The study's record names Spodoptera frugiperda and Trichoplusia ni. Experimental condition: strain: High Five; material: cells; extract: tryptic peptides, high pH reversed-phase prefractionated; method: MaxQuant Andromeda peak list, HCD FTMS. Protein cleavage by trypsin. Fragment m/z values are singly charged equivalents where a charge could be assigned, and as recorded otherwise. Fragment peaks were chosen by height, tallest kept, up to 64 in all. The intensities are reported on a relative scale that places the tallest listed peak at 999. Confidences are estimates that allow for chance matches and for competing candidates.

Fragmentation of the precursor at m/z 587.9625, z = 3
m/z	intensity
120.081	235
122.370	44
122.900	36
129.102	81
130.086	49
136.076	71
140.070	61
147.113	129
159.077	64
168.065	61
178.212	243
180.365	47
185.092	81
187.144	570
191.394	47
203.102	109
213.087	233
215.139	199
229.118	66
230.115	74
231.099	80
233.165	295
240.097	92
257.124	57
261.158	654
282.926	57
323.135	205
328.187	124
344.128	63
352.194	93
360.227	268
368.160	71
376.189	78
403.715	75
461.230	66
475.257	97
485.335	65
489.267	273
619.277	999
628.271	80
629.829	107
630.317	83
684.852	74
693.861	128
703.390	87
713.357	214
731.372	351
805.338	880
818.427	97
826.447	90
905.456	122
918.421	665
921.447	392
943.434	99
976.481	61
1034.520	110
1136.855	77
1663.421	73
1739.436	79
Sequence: APYLANTLLGEPDMEK
Confidence in the match: very likely
PTMs: none | Molecular formula: C78H124N18O26S | Theoretical neutral mass: 1760.8655 Da | Error: +0.1 ppm | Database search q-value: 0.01 | Protein match: Glycerophosphodiester phosphodiesterase 1 isoform X1 (LOC113492359, A0A7E5VBH1) | Residues the ladder does not order: A1-N6, G10-E11, P12-E15
Matched peaks:
mz,ion
147.113,y1+
619.277,y5+
805.338,y7+
918.421,y8+
630.317,b6+
731.372,b7+
129.102,y1-H2O+
130.086,y1-NH3+
713.357,b7-H2O+
826.447,b8-H2O+
344.128,int(PDM)
136.076,imm. Y